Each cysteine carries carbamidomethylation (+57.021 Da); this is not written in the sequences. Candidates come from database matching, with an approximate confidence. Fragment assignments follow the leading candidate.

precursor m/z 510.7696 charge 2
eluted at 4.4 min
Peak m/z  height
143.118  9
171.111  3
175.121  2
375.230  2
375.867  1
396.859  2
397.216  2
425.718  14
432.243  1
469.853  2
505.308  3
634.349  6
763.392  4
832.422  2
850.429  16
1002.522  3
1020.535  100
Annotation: 175.121 [y1 +R] | 505.308 [y4 +TTK] | 634.349 [y5 +E] | 763.392 [y6 +E] | 850.429 [y7 +S] | 425.718 [y7²⁺] | 171.111 [b2 +GI] | 832.422 [y7-H2O] | 143.118 [a2] | 1020.535 [prec]
What it could be:
1) GISEETTKR, 0.99
Formula: C41H73N13O17
Calculated mass: 1019.5247 Da
Error: -0.1 ppm
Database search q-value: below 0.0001

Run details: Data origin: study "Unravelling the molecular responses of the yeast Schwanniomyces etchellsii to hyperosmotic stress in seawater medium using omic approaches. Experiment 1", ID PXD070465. Recorded for this sample: organism: Schwanniomyces etchellsii; strain: CECT 11406; material: yeast cells. Proteolysis was carried out with trypsin. Note that the instrument was TripleTOF 6600+.